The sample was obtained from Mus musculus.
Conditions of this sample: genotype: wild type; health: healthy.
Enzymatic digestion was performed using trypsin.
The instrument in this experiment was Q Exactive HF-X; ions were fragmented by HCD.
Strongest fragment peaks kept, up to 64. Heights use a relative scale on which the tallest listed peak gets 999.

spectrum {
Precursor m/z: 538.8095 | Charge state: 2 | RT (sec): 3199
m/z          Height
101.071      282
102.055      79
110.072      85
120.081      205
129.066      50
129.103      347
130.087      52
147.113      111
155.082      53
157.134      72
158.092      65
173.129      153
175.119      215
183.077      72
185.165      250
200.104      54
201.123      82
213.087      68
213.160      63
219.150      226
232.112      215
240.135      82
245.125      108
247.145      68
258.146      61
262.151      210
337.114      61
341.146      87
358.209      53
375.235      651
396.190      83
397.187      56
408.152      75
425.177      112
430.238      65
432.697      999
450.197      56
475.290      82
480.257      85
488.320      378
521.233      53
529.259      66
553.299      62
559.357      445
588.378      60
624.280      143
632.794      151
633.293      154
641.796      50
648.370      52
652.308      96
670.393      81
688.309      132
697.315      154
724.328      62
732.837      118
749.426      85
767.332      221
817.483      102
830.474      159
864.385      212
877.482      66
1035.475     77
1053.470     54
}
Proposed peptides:
* VFNQITVQK | 0.90
Modifications: none
Calculated mass: 1075.6026 Da
Intensity explained: 18%
Cleavages seen: 4 of 8
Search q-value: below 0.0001
Neutral mass: 1075.604 Da
Identified fragments:
101.071 → imm. Q
120.081 → imm. F
129.103 → y1-H2O
130.087 → y1-NH3
147.113 → y1
219.150 → a2
247.145 → b2
258.146 → y2-NH3
475.290 → y4
588.378 → y5
830.474 → y7